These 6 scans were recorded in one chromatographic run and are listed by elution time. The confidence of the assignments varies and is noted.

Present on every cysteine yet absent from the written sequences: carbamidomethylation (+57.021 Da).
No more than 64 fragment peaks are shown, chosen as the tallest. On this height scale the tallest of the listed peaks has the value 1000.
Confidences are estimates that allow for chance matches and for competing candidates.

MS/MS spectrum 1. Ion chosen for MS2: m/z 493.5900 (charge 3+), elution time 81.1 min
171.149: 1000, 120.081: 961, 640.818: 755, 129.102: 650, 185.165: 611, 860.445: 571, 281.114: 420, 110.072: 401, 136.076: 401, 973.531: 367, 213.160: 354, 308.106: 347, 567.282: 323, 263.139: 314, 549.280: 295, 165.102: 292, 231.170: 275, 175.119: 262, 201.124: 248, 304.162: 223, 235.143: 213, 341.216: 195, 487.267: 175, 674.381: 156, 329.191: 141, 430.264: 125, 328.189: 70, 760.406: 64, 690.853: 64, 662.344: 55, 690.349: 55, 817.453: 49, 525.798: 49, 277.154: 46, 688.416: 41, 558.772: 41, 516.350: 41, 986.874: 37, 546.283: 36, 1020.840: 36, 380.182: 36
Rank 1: VVFCIGEKLEER
Posterior probability: 0.90
Other candidates: -
Peak annotations:
- 175.119: y1
- 304.162: y2
- 546.283: y4
- 674.381: y5
- 860.445: y7
- 973.531: y8
- 487.267: y8^2+
- 567.282: y9^2+
- 640.818: y10^2+
- 690.349: y11^2+
- 558.772: y9-NH3^2+
- 171.149: a2
- 308.106: internal FC
- 120.081: F immonium
- 690.853: y11^2+ isotope

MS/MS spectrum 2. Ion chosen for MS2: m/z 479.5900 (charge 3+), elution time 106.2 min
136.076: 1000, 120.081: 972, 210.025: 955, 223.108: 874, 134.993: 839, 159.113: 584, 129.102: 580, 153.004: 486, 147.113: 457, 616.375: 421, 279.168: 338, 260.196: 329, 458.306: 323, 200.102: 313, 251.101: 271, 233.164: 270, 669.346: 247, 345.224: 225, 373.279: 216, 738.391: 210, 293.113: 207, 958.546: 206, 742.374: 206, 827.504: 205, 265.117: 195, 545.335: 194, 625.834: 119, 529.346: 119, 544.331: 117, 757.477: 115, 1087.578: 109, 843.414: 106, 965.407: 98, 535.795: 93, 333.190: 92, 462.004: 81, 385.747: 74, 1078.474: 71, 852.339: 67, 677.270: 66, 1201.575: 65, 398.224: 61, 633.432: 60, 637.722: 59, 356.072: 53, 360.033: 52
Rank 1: VSYEMGHFILLK
Posterior probability: 0.99
Other candidates: -
Peak annotations:
- 147.113: y1
- 260.196: y2
- 373.279: y3
- 633.432: y5
- 385.747: y6^2+
- 827.504: y7
- 958.546: y8
- 1087.578: y9
- 625.834: y10^2+
- 669.346: y11^2+
- 129.102: y1-H2O
- 535.795: y9-NH3^2+
- 159.113: a2
- 120.081: F immonium
- 136.076: Y immonium

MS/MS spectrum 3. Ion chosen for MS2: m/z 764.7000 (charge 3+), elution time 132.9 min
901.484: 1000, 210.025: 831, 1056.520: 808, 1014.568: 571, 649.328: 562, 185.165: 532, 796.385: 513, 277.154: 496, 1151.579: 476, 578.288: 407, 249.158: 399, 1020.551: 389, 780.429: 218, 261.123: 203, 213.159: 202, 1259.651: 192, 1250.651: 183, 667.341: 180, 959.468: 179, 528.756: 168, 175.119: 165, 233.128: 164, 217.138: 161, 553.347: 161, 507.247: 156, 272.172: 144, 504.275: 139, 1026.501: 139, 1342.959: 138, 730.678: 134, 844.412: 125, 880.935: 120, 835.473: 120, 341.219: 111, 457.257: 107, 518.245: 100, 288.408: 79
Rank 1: MGVIGGSLEYTGAPYFAASSASR
Posterior probability: 0.90
Other candidates: -
Peak annotations:
- 175.119: y1
- 507.247: y5
- 578.288: y6
- 649.328: y7
- 796.385: y8
- 959.468: y9
- 1056.520: y10
- 528.756: y10^2+
- 844.412: b9

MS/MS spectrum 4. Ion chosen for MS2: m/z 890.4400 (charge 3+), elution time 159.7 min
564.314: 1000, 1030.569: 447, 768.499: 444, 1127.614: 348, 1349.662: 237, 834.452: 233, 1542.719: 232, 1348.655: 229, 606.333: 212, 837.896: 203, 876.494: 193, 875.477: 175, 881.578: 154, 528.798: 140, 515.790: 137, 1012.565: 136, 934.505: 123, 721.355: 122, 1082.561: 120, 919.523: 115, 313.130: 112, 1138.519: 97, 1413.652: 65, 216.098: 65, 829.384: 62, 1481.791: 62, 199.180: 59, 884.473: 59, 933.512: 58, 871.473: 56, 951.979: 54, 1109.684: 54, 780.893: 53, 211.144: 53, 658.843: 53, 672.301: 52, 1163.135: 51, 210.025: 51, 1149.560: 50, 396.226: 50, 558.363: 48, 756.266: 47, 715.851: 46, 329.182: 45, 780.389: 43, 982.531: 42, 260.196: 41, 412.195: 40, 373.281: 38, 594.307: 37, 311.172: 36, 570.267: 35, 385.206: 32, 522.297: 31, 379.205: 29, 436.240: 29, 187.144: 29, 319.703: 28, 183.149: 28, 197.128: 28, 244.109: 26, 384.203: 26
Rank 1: SLQQDLHLFSEDEPPVIDGLNFR
Posterior probability: 0.90
Other candidates: -
Peak annotations:
- 606.333: y5
- 721.355: y6
- 834.452: y7
- 933.512: y8
- 1030.569: y9
- 515.790: y9^2+
- 1127.614: y10
- 564.314: y10^2+
- 329.182: b3
- 1082.561: b9
- 1413.652: b12
- 1542.719: b13
- 1012.565: y9-H2O
- 311.172: b3-H2O
- 197.128: internal PV
- 385.206: internal VIDG

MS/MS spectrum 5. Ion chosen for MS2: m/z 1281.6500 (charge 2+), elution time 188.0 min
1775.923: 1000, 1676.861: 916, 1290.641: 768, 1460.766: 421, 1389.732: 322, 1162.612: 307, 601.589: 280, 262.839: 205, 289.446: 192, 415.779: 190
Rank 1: LASSEEGIVSEAVEFEGDVVQIVR
Posterior probability: 0.60
Other candidates: other - 0.40
Peak annotations:
- 1389.732: y12
- 1460.766: y13
- 1676.861: y15
- 1775.923: y16

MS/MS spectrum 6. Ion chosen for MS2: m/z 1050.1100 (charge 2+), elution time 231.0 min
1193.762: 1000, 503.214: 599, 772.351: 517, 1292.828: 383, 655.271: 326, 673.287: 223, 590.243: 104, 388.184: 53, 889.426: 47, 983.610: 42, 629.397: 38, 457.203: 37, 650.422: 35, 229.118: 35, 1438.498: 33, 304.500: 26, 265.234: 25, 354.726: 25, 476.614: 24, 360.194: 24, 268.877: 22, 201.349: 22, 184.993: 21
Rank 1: QYLDSTVVPILLQGLGALAK
Posterior probability: 0.60
Other candidates: other - 0.40
Peak annotations:
- 629.397: y7
- 983.610: y10
- 1193.762: y12
- 1292.828: y13
- 388.184: b3-NH3
- 503.214: b4-NH3
- 590.243: b5-NH3
- 889.426: b8-NH3
- 229.118: internal LD

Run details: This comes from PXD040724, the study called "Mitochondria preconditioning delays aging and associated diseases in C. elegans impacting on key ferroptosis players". Sampled organism(s): Caenorhabditis elegans. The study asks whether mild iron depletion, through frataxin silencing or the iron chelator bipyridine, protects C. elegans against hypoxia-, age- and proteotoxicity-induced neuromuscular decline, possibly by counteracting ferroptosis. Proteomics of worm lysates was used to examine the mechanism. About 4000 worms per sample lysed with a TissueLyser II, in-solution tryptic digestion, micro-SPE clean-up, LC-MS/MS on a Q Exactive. Conditions of this sample: material: whole worms; extract: tryptic digest of worm lysate. Proteins were digested with trypsin. Spectra from Q Exactive.